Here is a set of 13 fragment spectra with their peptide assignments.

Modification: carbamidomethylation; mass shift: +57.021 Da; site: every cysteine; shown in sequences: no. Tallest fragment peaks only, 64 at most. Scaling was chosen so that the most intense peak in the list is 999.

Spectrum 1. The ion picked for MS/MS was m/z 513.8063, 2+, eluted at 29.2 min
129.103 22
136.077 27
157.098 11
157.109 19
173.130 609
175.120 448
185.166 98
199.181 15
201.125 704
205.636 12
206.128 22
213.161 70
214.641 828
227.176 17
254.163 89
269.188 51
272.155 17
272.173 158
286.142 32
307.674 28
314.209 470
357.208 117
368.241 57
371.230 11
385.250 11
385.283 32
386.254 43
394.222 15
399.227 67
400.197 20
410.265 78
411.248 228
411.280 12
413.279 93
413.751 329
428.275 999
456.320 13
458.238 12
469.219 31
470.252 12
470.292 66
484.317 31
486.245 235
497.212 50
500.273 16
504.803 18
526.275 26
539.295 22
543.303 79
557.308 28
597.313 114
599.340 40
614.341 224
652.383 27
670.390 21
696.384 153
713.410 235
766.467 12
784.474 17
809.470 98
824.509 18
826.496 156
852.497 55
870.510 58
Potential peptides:
* SLLVADPRR: confident, 99%
Modified residues: none
Monoisotopic mass: 1025.5982 Da
Protein: Small ribosomal subunit protein uS9 (LOC113500369, A0A7E5W8Z9)
Position in protein: 130-138
Peak identities:
129.103 22 n/a
136.077 27 n/a
157.098 11 n/a
157.109 19 y1-H2O
173.130 609 a2
175.120 448 y1
185.166 98 int(LV-CO)
199.181 15 int(LL-CO)
201.125 704 b2
205.636 12 n/a
206.128 22 n/a
213.161 70 int(LV)
214.641 828 n/a
227.176 17 int(LL)
254.163 89 int(PR)
269.188 51 n/a
272.155 17 y4^2
272.173 158 n/a
286.142 32 int(VAD)
307.674 28 y5^2
314.209 470 b3
357.208 117 y6^2
368.241 57 n/a
371.230 11 n/a
385.250 11 n/a
385.283 32 a4
386.254 43 n/a
394.222 15 n/a
399.227 67 int(LVAD)
400.197 20 n/a
410.265 78 y3-H2O
411.248 228 y3-NH3
411.280 12 n/a
413.279 93 b4
413.751 329 y7^2
428.275 999 y3
456.320 13 a5
458.238 12 n/a
469.219 31 n/a
470.252 12 n/a
470.292 66 y8^2
484.317 31 b5
486.245 235 n/a
497.212 50 n/a
500.273 16 n/a
504.803 18 parent-H2O^2
526.275 26 y4-NH3
539.295 22 n/a
543.303 79 y4
557.308 28 n/a
597.313 114 y5-NH3
599.340 40 b6
614.341 224 y5
652.383 27 n/a
670.390 21 n/a
696.384 153 n/a
713.410 235 y6
766.467 12 n/a
784.474 17 n/a
809.470 98 y7-NH3
824.509 18 a8
826.496 156 y7
852.497 55 b8
870.510 58 n/a

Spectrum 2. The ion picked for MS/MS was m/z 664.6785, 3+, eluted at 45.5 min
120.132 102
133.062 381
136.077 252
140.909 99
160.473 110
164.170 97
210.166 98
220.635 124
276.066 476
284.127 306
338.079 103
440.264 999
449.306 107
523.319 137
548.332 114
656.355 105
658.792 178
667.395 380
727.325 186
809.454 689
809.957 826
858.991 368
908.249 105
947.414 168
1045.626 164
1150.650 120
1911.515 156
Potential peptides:
* DCVGMVREPPALNLPPAR: probable, 90%
Modified residues: only the fixed ones
Monoisotopic mass: 1991.0081 Da
Protein: HECT-type E3 ubiquitin transferase (LOC113492745, A0A7E5VD20)
Position in protein: 849-866
Peak identities:
120.132 102 n/a
133.062 381 n/a
136.077 252 n/a
140.909 99 n/a
160.473 110 n/a
164.170 97 n/a
210.166 98 n/a
220.635 124 y4^2
276.066 476 b2
284.127 306 n/a
338.079 103 n/a
440.264 999 y4
449.306 107 n/a
523.319 137 y10^2
548.332 114 n/a
656.355 105 n/a
658.792 178 n/a
667.395 380 y6
727.325 186 n/a
809.454 689 y15^2
809.957 826 y15^2 M+1
858.991 368 y16^2
908.249 105 n/a
947.414 168 b8
1045.626 164 y10
1150.650 120 n/a
1911.515 156 n/a

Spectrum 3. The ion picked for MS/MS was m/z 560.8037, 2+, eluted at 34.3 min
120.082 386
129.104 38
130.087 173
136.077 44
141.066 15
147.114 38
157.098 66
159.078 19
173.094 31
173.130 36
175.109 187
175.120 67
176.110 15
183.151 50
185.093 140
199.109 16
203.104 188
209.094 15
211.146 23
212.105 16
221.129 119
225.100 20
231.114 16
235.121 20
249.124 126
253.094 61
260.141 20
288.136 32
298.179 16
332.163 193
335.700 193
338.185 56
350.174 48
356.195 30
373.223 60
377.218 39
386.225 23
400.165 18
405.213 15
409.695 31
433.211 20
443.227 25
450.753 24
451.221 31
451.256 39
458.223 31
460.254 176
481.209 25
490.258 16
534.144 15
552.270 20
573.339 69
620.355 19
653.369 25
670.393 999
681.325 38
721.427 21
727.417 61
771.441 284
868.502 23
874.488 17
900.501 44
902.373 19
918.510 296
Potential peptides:
* TTFTPISPTR: confident, 99%
Modified residues: none
Monoisotopic mass: 1119.5924 Da
Protein: GATOR complex protein MIOS isoform X1 (LOC113501837, A0A7E5WET2)
Position in protein: 41-50
Peak identities:
120.082 386 Imm-F
129.104 38 n/a
130.087 173 n/a
136.077 44 n/a
141.066 15 n/a
147.114 38 n/a
157.098 66 n/a
159.078 19 n/a
173.094 31 n/a
173.130 36 n/a
175.109 187 a2
175.120 67 y1
176.110 15 n/a
183.151 50 int(PI-CO)
185.093 140 b2-H2O
199.109 16 int(TP)
203.104 188 b2
209.094 15 n/a
211.146 23 int(PI)
212.105 16 n/a
221.129 119 int(TF-CO)
225.100 20 n/a
231.114 16 int(TF-H2O)
235.121 20 n/a
249.124 126 int(TF)
253.094 61 n/a
260.141 20 n/a
288.136 32 n/a
298.179 16 int(PIS)
332.163 193 b3-H2O
335.700 193 y6^2
338.185 56 n/a
350.174 48 b3
356.195 30 y3-NH3
373.223 60 y3
377.218 39 y7-H2O^2
386.225 23 y7^2
400.165 18 n/a
405.213 15 n/a
409.695 31 n/a
433.211 20 b4-H2O
443.227 25 y4-NH3
450.753 24 y8-H2O^2
451.221 31 b4
451.256 39 n/a
458.223 31 n/a
460.254 176 y4
481.209 25 n/a
490.258 16 n/a
534.144 15 n/a
552.270 20 n/a
573.339 69 y5
620.355 19 n/a
653.369 25 y6-NH3
670.393 999 y6
681.325 38 n/a
721.427 21 n/a
727.417 61 n/a
771.441 284 y7
868.502 23 n/a
874.488 17 n/a
900.501 44 y8-H2O
902.373 19 n/a
918.510 296 y8

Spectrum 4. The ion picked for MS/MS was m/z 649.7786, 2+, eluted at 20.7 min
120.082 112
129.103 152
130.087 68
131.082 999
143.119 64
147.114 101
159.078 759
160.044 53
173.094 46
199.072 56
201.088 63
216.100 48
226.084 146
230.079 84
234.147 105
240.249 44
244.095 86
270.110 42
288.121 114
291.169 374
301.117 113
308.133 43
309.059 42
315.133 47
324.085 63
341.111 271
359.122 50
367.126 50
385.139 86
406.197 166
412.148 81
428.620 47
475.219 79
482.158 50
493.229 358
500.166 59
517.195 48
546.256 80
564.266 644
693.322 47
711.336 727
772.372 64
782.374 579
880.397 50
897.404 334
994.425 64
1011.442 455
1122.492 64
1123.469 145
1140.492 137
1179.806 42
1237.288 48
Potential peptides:
* SAENDAFASDGSK: confident, 99%
Modified residues: none
Monoisotopic mass: 1297.5422 Da
Protein: Protein purity of essence (LOC113494523, A0A7E5VK81)
Position in protein: 3403-3415
Peak identities:
120.082 112 Imm-F
129.103 152 y1-H2O
130.087 68 y1-NH3
131.082 999 a2
143.119 64 n/a
147.114 101 y1
159.078 759 b2
160.044 53 n/a
173.094 46 int(AE-CO)
199.072 56 n/a
201.088 63 int(AE)
216.100 48 int(EN-CO)
226.084 146 int(EN-H2O)
230.079 84 int(ND)
234.147 105 y2
240.249 44 n/a
244.095 86 int(EN)
270.110 42 b3-H2O
288.121 114 b3
291.169 374 y3
301.117 113 int(NDA)
308.133 43 n/a
309.059 42 n/a
315.133 47 int(AEN)
324.085 63 n/a
341.111 271 int(END-H2O)
359.122 50 int(END)
367.126 50 n/a
385.139 86 b4-NH3
406.197 166 y4
412.148 81 n/a
428.620 47 n/a
475.219 79 y5-H2O
482.158 50 n/a
493.229 358 y5
500.166 59 b5-NH3
517.195 48 b5
546.256 80 y6-H2O
564.266 644 y6
693.322 47 y7-H2O
711.336 727 y7
772.372 64 n/a
782.374 579 y8
880.397 50 n/a
897.404 334 y9
994.425 64 y10-NH3
1011.442 455 y10
1122.492 64 n/a
1123.469 145 y11-NH3
1140.492 137 y11
1179.806 42 n/a
1237.288 48 n/a

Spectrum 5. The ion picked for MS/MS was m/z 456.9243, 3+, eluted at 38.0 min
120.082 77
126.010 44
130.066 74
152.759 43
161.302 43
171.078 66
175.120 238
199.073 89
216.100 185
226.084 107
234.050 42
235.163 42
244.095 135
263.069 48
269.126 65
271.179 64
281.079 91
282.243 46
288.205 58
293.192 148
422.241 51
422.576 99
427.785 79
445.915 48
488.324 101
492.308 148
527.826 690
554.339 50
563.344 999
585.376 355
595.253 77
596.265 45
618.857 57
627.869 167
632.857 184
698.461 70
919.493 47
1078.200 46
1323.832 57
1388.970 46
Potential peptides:
* NEAAERIPSLIR: confident, 99%
Modified residues: none
Monoisotopic mass: 1367.7521 Da
Protein: THO complex subunit 2 (LOC113508377, A0A7E5X1X0)
Position in protein: 517-528
Peak identities:
120.082 77 n/a
126.010 44 n/a
130.066 74 n/a
152.759 43 n/a
161.302 43 n/a
171.078 66 n/a
175.120 238 y1
199.073 89 n/a
216.100 185 a2
226.084 107 b2-H2O
234.050 42 n/a
235.163 42 n/a
244.095 135 b2
263.069 48 n/a
269.126 65 n/a
271.179 64 y2-NH3
281.079 91 n/a
282.243 46 n/a
288.205 58 y2
293.192 148 y5^2
422.241 51 n/a
422.576 99 n/a
427.785 79 y7^2
445.915 48 n/a
488.324 101 y4
492.308 148 y8^2
527.826 690 y9^2
554.339 50 y10-H2O^2
563.344 999 y10^2
585.376 355 y5
595.253 77 n/a
596.265 45 n/a
618.857 57 y11-H2O^2
627.869 167 y11^2
632.857 184 n/a
698.461 70 y6
919.493 47 n/a
1078.200 46 n/a
1323.832 57 n/a
1388.970 46 n/a

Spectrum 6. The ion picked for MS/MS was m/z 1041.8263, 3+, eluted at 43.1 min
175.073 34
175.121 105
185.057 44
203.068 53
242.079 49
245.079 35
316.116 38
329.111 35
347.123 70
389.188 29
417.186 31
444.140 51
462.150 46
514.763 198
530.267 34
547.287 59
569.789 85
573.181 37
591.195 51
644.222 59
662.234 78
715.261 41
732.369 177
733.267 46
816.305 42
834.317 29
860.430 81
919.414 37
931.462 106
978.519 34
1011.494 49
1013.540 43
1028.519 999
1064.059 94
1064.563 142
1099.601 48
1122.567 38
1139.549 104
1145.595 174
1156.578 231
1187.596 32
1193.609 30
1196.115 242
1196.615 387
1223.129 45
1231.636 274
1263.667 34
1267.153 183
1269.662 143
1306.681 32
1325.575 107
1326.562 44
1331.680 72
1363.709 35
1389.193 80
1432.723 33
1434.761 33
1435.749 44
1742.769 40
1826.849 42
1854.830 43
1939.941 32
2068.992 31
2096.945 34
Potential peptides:
* DSGSDEAATYTARPTSMIIQPAQGQGSLDR: confident, 99%
Modified residues: none
Monoisotopic mass: 3122.4575 Da
Protein: Tight junction protein ZO-1-like isoform X1 (LOC113499368, A0A7E5W4N3)
Position in protein: 1034-1063
Peak identities:
175.073 34 a2
175.121 105 y1
185.057 44 b2-H2O
203.068 53 b2
242.079 49 b3-H2O
245.079 35 int(DE)
316.116 38 int(DEA)
329.111 35 b4-H2O
347.123 70 b4
389.188 29 n/a
417.186 31 int(PTSM)
444.140 51 b5-H2O
462.150 46 b5
514.763 198 y10^2
530.267 34 y5-NH3
547.287 59 y5
569.789 85 y11-H2O^2
573.181 37 b6-H2O
591.195 51 b6
644.222 59 b7-H2O
662.234 78 b7
715.261 41 b8-H2O
732.369 177 y7
733.267 46 b8
816.305 42 b9-H2O
834.317 29 b9
860.430 81 y8
919.414 37 b18-NH3^2
931.462 106 y9
978.519 34 n/a
1011.494 49 y10-NH3
1013.540 43 y19^2
1028.519 999 y10
1064.059 94 y20^2
1064.563 142 y20^2 M+1
1099.601 48 n/a
1122.567 38 n/a
1139.549 104 y11-NH3
1145.595 174 y21^2
1156.578 231 y11
1187.596 32 y22-NH3^2
1193.609 30 n/a
1196.115 242 y22^2
1196.615 387 y22^2 M+1
1223.129 45 y23-NH3^2
1231.636 274 y23^2
1263.667 34 n/a
1267.153 183 y24^2
1269.662 143 y12
1306.681 32 n/a
1325.575 107 b13
1326.562 44 n/a
1331.680 72 y25^2
1363.709 35 n/a
1389.193 80 y26^2
1432.723 33 y27^2
1434.761 33 n/a
1435.749 44 n/a
1742.769 40 n/a
1826.849 42 n/a
1854.830 43 b18
1939.941 32 n/a
2068.992 31 n/a
2096.945 34 n/a

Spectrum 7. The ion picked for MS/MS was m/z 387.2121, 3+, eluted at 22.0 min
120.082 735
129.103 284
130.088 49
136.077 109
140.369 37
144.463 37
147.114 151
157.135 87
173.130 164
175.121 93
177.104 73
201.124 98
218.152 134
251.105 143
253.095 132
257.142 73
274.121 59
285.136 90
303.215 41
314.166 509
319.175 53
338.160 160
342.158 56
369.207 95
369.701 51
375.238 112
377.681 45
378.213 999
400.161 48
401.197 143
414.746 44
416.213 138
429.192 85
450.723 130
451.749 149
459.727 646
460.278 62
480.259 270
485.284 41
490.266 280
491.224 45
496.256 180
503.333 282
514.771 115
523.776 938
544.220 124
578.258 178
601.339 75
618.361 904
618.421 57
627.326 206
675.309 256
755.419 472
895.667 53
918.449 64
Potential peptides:
* ISGFHDSIRK: confident, 99%
Modified residues: none
Monoisotopic mass: 1158.6146 Da
Protein: Eukaryotic translation initiation factor 3 subunit K (LOC113497375, A0A7E5VWI8)
Position in protein: 129-138
Peak identities:
120.082 735 Imm-F
129.103 284 y1-H2O
130.088 49 y1-NH3
136.077 109 n/a
140.369 37 n/a
144.463 37 n/a
147.114 151 y1
157.135 87 n/a
173.130 164 a2
175.121 93 n/a
177.104 73 n/a
201.124 98 b2
218.152 134 n/a
251.105 143 n/a
253.095 132 int(HD)
257.142 73 int(FH-CO)
274.121 59 n/a
285.136 90 int(FH)
303.215 41 y2
314.166 509 n/a
319.175 53 n/a
338.160 160 n/a
342.158 56 int(GFH)
369.207 95 y6-H2O^2
369.701 51 y6-NH3^2
375.238 112 n/a
377.681 45 n/a
378.213 999 y6^2
400.161 48 int(FHD)
401.197 143 n/a
414.746 44 n/a
416.213 138 n/a
429.192 85 int(SGFH)
450.723 130 n/a
451.749 149 y7^2
459.727 646 n/a
460.278 62 n/a
480.259 270 y8^2
485.284 41 n/a
490.266 280 n/a
491.224 45 n/a
496.256 180 n/a
503.333 282 y4
514.771 115 y9-H2O^2
523.776 938 y9^2
544.220 124 n/a
578.258 178 n/a
601.339 75 y5-NH3
618.361 904 y5
618.421 57 n/a
627.326 206 n/a
675.309 256 n/a
755.419 472 y6
895.667 53 n/a
918.449 64 n/a

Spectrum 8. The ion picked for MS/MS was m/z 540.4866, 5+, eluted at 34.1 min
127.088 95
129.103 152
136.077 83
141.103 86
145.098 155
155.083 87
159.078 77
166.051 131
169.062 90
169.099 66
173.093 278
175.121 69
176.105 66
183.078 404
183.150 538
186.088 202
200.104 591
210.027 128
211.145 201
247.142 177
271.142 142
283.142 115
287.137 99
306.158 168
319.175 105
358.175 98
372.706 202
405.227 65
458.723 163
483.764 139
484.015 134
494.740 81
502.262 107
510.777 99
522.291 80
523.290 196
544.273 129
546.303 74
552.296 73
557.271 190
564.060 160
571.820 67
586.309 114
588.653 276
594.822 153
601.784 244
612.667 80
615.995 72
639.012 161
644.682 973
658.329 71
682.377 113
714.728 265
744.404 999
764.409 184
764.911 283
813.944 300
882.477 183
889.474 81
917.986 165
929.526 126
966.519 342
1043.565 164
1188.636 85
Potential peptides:
* AQATGQPLPAHVFTHVNGKPTNISGR: confident, 99%
Modified residues: none
Monoisotopic mass: 2697.4099 Da
Protein: Metastasis-associated protein MTA3 (LOC113504993, A0A7E5WRR6)
Position in protein: 737-762
Peak identities:
127.088 95 n/a
129.103 152 n/a
136.077 83 n/a
141.103 86 int(PA-CO)
145.098 155 int(AT-CO)
155.083 87 int(AT-H2O)
159.078 77 int(TG)
166.051 131 n/a
169.062 90 n/a
169.099 66 int(PA)
173.093 278 int(AT)
175.121 69 y1
176.105 66 n/a
183.078 404 b2-NH3
183.150 538 int(PL-CO)
186.088 202 int(GQ)
200.104 591 b2
210.027 128 n/a
211.145 201 int(PL)
247.142 177 n/a
271.142 142 b3
283.142 115 int(GQP)
287.137 99 int(TGQ)
306.158 168 int(PAH)
319.175 105 y3
358.175 98 int(QATG)
372.706 202 y7^2
405.227 65 int(PAHV)
458.723 163 n/a
483.764 139 n/a
484.015 134 n/a
494.740 81 n/a
502.262 107 n/a
510.777 99 n/a
522.291 80 y10^2
523.290 196 n/a
544.273 129 n/a
546.303 74 y5
552.296 73 int(PAHVF)
557.271 190 b6
564.060 160 n/a
571.820 67 y11^2
586.309 114 n/a
588.653 276 y16^3
594.822 153 n/a
601.784 244 n/a
612.667 80 n/a
615.995 72 n/a
639.012 161 n/a
644.682 973 y18^3
658.329 71 n/a
682.377 113 y19^3
714.728 265 y20^3
744.404 999 y7
764.409 184 y14^2
764.911 283 y14^2 M+1
813.944 300 y15^2
882.477 183 y16^2
889.474 81 n/a
917.986 165 y17^2
929.526 126 y9
966.519 342 y18^2
1043.565 164 y10
1188.636 85 n/a

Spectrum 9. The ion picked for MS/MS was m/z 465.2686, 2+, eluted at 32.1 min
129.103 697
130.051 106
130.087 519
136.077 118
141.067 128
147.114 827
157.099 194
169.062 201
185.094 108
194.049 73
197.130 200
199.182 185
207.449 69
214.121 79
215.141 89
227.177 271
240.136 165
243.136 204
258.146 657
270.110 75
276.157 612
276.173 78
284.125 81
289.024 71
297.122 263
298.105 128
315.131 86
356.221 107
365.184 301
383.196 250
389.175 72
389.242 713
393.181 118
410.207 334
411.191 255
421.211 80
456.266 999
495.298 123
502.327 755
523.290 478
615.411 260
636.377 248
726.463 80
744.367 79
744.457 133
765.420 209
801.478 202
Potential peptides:
* QGEILLEK: confident, 99%
Modified residues: none
Monoisotopic mass: 928.5229 Da
Protein: Mediator of RNA polymerase II transcription subunit 21 (LOC113502762, A0A7E5WHK8)
Position in protein: 111-118
Peak identities:
129.103 697 y1-H2O
130.051 106 n/a
130.087 519 y1-NH3
136.077 118 n/a
141.067 128 n/a
147.114 827 y1
157.099 194 n/a
169.062 201 b2-NH3
185.094 108 n/a
194.049 73 n/a
197.130 200 n/a
199.182 185 int(IL-CO)
207.449 69 n/a
214.121 79 n/a
215.141 89 int(EI-CO)
227.177 271 int(IL)
240.136 165 n/a
243.136 204 int(EI)
258.146 657 y2-H2O
270.110 75 n/a
276.157 612 y2
276.173 78 n/a
284.125 81 n/a
289.024 71 n/a
297.122 263 b3-H2O
298.105 128 b3-NH3
315.131 86 b3
356.221 107 int(EIL)
365.184 301 n/a
383.196 250 n/a
389.175 72 n/a
389.242 713 y3
393.181 118 n/a
410.207 334 b4-H2O
411.191 255 b4-NH3
421.211 80 n/a
456.266 999 parent-H2O^2
495.298 123 n/a
502.327 755 y4
523.290 478 b5-H2O
615.411 260 y5
636.377 248 b6-H2O
726.463 80 n/a
744.367 79 n/a
744.457 133 y6
765.420 209 b7-H2O
801.478 202 y7

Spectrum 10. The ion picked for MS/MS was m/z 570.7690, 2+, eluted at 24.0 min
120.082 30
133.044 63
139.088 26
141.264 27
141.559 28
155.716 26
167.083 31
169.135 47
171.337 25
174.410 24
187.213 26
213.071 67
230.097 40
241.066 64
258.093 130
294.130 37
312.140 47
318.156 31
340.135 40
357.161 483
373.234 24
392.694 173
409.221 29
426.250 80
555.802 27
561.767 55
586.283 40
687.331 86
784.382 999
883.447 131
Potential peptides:
* CPVPTCPGPR: confident, 99%
Modified residues: only the fixed ones
Monoisotopic mass: 1139.5216 Da
Protein: Uncharacterized protein LOC113495989 isoform X1 (LOC113495989, A0A7E5VRB3)
Position in protein: 795-804
Peak identities:
120.082 30 n/a
133.044 63 a1
139.088 26 n/a
141.264 27 n/a
141.559 28 n/a
155.716 26 n/a
167.083 31 n/a
169.135 47 n/a
171.337 25 n/a
174.410 24 n/a
187.213 26 n/a
213.071 67 n/a
230.097 40 a2
241.066 64 n/a
258.093 130 b2
294.130 37 n/a
312.140 47 n/a
318.156 31 n/a
340.135 40 n/a
357.161 483 b3
373.234 24 n/a
392.694 173 y7^2
409.221 29 y4-NH3
426.250 80 y4
555.802 27 n/a
561.767 55 parent-H2O^2
586.283 40 y5
687.331 86 y6
784.382 999 y7
883.447 131 y8

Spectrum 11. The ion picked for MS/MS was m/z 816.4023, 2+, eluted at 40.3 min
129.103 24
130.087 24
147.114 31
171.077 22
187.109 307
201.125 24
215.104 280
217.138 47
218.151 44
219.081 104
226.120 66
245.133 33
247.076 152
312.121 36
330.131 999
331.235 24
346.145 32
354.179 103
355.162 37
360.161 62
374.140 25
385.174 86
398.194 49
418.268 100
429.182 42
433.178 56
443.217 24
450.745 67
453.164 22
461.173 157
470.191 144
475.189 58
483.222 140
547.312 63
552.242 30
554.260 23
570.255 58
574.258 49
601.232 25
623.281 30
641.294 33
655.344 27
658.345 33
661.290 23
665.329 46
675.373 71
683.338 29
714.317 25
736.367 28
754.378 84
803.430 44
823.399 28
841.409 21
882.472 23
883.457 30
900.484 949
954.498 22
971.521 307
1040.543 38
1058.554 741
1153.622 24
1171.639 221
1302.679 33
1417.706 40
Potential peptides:
* DVDMLSAPQQESLAK: confident, 99%
Modified residues: none
Monoisotopic mass: 1630.7872 Da
Protein: Uncharacterized protein LOC113496134 (LOC113496134, A0A7E5VRY9)
Position in protein: 384-398
Peak identities:
129.103 24 y1-H2O
130.087 24 y1-NH3
147.114 31 y1
171.077 22 n/a
187.109 307 a2
201.125 24 y2-NH3
215.104 280 b2
217.138 47 int(ML-CO)
218.151 44 y2
219.081 104 int(DM-CO)
226.120 66 int(PQ)
245.133 33 int(ML)
247.076 152 int(DM)
312.121 36 b3-H2O
330.131 999 b3
331.235 24 y3
346.145 32 int(VDM)
354.179 103 int(PQQ)
355.162 37 n/a
360.161 62 int(DML)
374.140 25 n/a
385.174 86 n/a
398.194 49 n/a
418.268 100 y4
429.182 42 n/a
433.178 56 a4
443.217 24 n/a
450.745 67 y8^2
453.164 22 n/a
461.173 157 b4
470.191 144 n/a
475.189 58 n/a
483.222 140 int(PQQE)
547.312 63 y5
552.242 30 n/a
554.260 23 n/a
570.255 58 int(PQQES)
574.258 49 b5
601.232 25 n/a
623.281 30 n/a
641.294 33 n/a
655.344 27 n/a
658.345 33 y6-NH3
661.290 23 b6
665.329 46 n/a
675.373 71 y6
683.338 29 int(PQQESL)
714.317 25 b7-H2O
736.367 28 n/a
754.378 84 n/a
803.430 44 y7
823.399 28 n/a
841.409 21 n/a
882.472 23 y8-H2O
883.457 30 y8-NH3
900.484 949 y8
954.498 22 y9-NH3
971.521 307 y9
1040.543 38 y10-H2O
1058.554 741 y10
1153.622 24 y11-H2O
1171.639 221 y11
1302.679 33 y12
1417.706 40 y13

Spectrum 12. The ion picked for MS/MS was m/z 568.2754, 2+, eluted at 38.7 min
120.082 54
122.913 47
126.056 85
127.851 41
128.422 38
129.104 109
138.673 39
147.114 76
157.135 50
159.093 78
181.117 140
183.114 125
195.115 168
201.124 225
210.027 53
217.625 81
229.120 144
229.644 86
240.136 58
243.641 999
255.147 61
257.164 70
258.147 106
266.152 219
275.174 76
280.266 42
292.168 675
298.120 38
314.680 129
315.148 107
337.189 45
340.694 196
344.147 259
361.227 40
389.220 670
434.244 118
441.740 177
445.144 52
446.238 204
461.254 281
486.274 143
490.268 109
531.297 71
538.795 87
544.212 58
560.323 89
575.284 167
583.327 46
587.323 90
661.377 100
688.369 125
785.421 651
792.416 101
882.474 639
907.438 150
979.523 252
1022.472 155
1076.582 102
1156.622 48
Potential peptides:
* LDDMTVWQK: confident, 99%
Modified residues: none
Monoisotopic mass: 1134.5379 Da
Protein: Beta-galactosidase (LOC113504558, A0A7E5WQU6)
Position in protein: 2262-2270
Peak identities:
120.082 54 n/a
122.913 47 n/a
126.056 85 n/a
127.851 41 n/a
128.422 38 n/a
129.104 109 y1-H2O
138.673 39 n/a
147.114 76 y1
157.135 50 n/a
159.093 78 Imm-W
181.117 140 n/a
183.114 125 n/a
195.115 168 n/a
201.124 225 a2
210.027 53 n/a
217.625 81 n/a
229.120 144 b2
229.644 86 n/a
240.136 58 n/a
243.641 999 n/a
255.147 61 n/a
257.164 70 y2-H2O
258.147 106 y2-NH3
266.152 219 n/a
275.174 76 y2
280.266 42 n/a
292.168 675 n/a
298.120 38 n/a
314.680 129 n/a
315.148 107 n/a
337.189 45 n/a
340.694 196 n/a
344.147 259 b3
361.227 40 n/a
389.220 670 n/a
434.244 118 n/a
441.740 177 n/a
445.144 52 n/a
446.238 204 n/a
461.254 281 y3
486.274 143 n/a
490.268 109 n/a
531.297 71 n/a
538.795 87 n/a
544.212 58 n/a
560.323 89 y4
575.284 167 n/a
583.327 46 n/a
587.323 90 n/a
661.377 100 y5
688.369 125 n/a
785.421 651 n/a
792.416 101 y6
882.474 639 n/a
907.438 150 y7
979.523 252 n/a
1022.472 155 y8
1076.582 102 n/a
1156.622 48 n/a

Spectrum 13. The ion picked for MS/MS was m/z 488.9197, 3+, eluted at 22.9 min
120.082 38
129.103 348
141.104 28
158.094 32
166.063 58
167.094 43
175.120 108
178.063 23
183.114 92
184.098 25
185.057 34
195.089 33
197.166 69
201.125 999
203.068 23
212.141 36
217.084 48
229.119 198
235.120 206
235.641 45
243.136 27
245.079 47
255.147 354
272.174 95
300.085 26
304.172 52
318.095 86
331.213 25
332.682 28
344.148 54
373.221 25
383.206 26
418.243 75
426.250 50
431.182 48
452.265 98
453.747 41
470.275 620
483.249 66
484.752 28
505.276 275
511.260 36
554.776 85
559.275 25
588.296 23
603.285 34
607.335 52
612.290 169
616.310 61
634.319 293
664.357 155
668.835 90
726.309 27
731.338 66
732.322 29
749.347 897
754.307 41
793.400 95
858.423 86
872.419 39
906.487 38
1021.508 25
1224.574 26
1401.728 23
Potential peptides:
* KLDSDLEGHPTPR: confident, 99%
Modified residues: none
Monoisotopic mass: 1463.7369 Da
Protein: transketolase (LOC113499721, A0A7E5W6G7)
Position in protein: 99-111
Peak identities:
120.082 38 n/a
129.103 348 n/a
141.104 28 n/a
158.094 32 y1-NH3
166.063 58 n/a
167.094 43 n/a
175.120 108 y1
178.063 23 n/a
183.114 92 n/a
184.098 25 n/a
185.057 34 n/a
195.089 33 n/a
197.166 69 n/a
201.125 999 n/a
203.068 23 n/a
212.141 36 n/a
217.084 48 n/a
229.119 198 n/a
235.120 206 n/a
235.641 45 y4^2
243.136 27 n/a
245.079 47 n/a
255.147 354 y2-NH3
272.174 95 y2
300.085 26 int(DSD-H2O)
304.172 52 y5^2
318.095 86 int(DSD)
331.213 25 n/a
332.682 28 y6^2
344.148 54 n/a
373.221 25 y3
383.206 26 n/a
418.243 75 n/a
426.250 50 n/a
431.182 48 int(LDSD)
452.265 98 y4-H2O
453.747 41 y8^2
470.275 620 y4
483.249 66 parent-NH3^3
484.752 28 n/a
505.276 275 n/a
511.260 36 y9^2
554.776 85 y10^2
559.275 25 b5
588.296 23 b11-H2O^2
603.285 34 y11-H2O^2
607.335 52 y5
612.290 169 y11^2
616.310 61 n/a
634.319 293 n/a
664.357 155 y6
668.835 90 y12^2
726.309 27 n/a
731.338 66 n/a
732.322 29 n/a
749.347 897 n/a
754.307 41 n/a
793.400 95 y7
858.423 86 b8
872.419 39 n/a
906.487 38 y8
1021.508 25 y9
1224.574 26 n/a
1401.728 23 n/a

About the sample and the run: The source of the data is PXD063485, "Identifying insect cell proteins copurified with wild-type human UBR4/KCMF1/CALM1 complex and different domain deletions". The sample analysed here came from Trichoplusia ni. Sample conditions: strain: High Five cells; material: purified recombinant human UBR4/KCMF1/CALM1 complex with copurified insect proteins; extract: HisTrap affinity and size-exclusion purification. Protease: trypsin. Setup: Orbitrap Exploris 480, HCD.